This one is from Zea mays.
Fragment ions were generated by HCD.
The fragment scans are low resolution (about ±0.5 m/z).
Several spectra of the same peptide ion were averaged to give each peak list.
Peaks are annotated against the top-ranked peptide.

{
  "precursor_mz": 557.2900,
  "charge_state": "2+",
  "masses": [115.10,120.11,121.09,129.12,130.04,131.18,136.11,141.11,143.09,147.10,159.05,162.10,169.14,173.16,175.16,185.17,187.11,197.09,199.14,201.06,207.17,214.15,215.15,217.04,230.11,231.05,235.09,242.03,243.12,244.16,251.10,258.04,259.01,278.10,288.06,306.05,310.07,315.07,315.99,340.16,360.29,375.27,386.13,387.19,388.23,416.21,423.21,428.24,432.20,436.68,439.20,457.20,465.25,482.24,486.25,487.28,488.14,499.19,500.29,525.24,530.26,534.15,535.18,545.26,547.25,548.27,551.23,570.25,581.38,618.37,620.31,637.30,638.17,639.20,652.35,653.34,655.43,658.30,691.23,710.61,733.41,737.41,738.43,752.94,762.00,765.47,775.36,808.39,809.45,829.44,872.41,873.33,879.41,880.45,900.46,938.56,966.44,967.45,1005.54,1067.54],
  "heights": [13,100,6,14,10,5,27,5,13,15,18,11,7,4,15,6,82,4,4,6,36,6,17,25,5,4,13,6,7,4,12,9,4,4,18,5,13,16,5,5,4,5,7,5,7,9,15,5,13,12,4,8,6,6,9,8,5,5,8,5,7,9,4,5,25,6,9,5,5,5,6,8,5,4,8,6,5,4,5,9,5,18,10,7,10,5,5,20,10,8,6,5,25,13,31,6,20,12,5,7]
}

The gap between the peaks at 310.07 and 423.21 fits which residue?
That is a gap of 113.14, so it matches leucine or isoleucine (L/I) (residue mass 113.08).

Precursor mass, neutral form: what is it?
It is 1112.565 Da, since (m/z − 1.00728) × 2 gives that value.

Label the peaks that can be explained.
147.10 (y1), 310.07 (y2), 423.21 (y3), 551.23 (y4), 737.41 (y5), 808.39 (y6), 879.41 (y7), 966.44 (y8), 235.09 (b2), 306.05 (b3), 691.23 (b6), 129.12 (y1-H2O), 217.04 (b2-H2O), 288.06 (b3-H2O), 545.26 (b5-H2O), 207.17 (a2), 278.10 (a3), 136.11 (immonium Y), 159.05 (immonium W), 738.43 (y5 isotope), 809.45 (y6 isotope), 880.45 (y7 isotope)

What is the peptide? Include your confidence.
FSAAWQLYK - secure

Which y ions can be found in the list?
y1, y2, y3, y4, y5, y6, y7 and y8.

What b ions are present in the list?
b2, b3 and b6.

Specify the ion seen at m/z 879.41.
m/z 879.41 represents y7, namely the last 7 residues (AAWQLYK), charge 1+.